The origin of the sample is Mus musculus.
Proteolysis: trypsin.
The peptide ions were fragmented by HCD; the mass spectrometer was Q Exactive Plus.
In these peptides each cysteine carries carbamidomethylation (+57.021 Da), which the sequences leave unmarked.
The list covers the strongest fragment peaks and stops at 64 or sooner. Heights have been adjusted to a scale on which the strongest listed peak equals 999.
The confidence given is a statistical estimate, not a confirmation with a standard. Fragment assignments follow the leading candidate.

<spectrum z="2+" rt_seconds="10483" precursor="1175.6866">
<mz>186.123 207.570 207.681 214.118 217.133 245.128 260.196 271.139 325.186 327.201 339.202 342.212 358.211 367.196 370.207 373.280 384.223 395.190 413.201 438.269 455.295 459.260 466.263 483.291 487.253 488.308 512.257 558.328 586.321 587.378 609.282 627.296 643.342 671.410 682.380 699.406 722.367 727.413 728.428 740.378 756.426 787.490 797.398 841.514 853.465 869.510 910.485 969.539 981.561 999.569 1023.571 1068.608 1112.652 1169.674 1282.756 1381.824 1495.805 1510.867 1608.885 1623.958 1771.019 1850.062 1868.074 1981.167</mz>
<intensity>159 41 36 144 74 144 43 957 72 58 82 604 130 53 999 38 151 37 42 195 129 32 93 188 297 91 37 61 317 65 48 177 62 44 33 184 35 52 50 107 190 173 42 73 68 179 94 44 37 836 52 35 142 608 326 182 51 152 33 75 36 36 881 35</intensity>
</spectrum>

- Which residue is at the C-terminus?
  Lysine [K].

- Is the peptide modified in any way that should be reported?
  Negative.

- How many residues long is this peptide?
  It has 22 residues.

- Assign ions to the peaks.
  y2 = 260.196, y3 = 373.280, y4 = 488.308, y5 = 587.378, y7 = 787.490, y9 = 999.569, y10 = 1112.652, y11 = 1169.674, y12 = 1282.756, y13 = 1381.824, y14 = 1510.867, y15 = 1623.958, y16 = 1771.019, y17 = 1868.074, y18 = 1981.167, b3 = 271.139, b4 = 370.207, b5 = 483.291, b7 = 727.413, b9 = 969.539, b10 = 1068.608, y9-H2O = 981.561, y17-H2O = 1850.062, b5-NH3 = 466.263, a4 = 342.212, a5 = 455.295, VN-CO internal = 186.123, VN internal = 214.118, PF-CO internal = 217.133, PF internal = 245.128, NVI internal = 327.201, IPF internal = 358.211, LPDS internal = 413.201, PFLE internal = 487.253, PFLEV internal = 586.321, PDSIVD internal = 627.296, PFLEVI internal = 699.406

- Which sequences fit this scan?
  GVNVIPFLEVIGLPDSIVDILK, 99%